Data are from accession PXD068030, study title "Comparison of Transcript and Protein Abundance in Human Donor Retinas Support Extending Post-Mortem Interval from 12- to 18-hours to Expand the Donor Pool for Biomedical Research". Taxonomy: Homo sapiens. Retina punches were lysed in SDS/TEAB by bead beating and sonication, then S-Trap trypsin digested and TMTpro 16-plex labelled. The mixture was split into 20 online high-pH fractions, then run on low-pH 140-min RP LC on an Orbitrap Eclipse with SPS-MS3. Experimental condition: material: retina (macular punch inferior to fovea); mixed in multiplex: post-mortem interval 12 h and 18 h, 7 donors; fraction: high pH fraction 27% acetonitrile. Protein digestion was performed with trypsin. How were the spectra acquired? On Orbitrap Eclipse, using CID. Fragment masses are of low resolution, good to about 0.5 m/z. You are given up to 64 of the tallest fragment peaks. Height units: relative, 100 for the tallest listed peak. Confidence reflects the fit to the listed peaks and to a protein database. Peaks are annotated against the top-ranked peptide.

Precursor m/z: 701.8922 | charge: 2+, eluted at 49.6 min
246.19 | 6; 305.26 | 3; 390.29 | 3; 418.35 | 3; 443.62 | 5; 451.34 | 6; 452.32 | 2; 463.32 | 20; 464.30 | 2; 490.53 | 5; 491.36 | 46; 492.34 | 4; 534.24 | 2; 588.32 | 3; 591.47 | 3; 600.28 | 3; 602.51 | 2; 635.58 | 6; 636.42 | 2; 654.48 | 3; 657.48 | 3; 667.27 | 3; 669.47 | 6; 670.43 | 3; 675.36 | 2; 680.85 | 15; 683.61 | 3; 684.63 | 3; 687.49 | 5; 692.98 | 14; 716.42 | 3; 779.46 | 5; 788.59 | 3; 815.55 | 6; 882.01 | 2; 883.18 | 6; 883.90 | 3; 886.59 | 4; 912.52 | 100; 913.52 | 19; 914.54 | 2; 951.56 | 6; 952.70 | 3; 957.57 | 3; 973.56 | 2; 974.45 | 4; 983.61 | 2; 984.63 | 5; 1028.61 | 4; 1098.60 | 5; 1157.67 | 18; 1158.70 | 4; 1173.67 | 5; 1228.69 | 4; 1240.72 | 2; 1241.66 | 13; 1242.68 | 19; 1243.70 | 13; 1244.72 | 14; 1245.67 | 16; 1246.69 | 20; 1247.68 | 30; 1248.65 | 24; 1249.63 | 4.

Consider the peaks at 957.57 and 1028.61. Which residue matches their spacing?
Difference 71.04, in line with alanine (A) (residue mass 71.04).

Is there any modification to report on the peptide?
Yes. Mods: a TMTpro tag on the N-terminus.

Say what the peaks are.
y2 +AR (246.19) | y7 (716.42) | y9 +PV (912.52) | b1 +(+304.21)-W (491.36) | b3 +PV (687.49) | b5 +QA (886.59) | b6 +A (957.57) | b7 +A (1028.61) | b8 +E (1157.67) | b9 +A (1228.69) | b3-H2O (669.47) | a1 (463.32) | p-H2O^2+ (692.98) | b1 isotope (492.34) | y9 isotope (913.52) | b8 isotope (1158.70)

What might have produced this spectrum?
(+304.21)-WPVQAAAEAR (secure, 99%)

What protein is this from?
Microtubule-associated protein 6 (MAP6, Q96JE9), residues 204 to 213.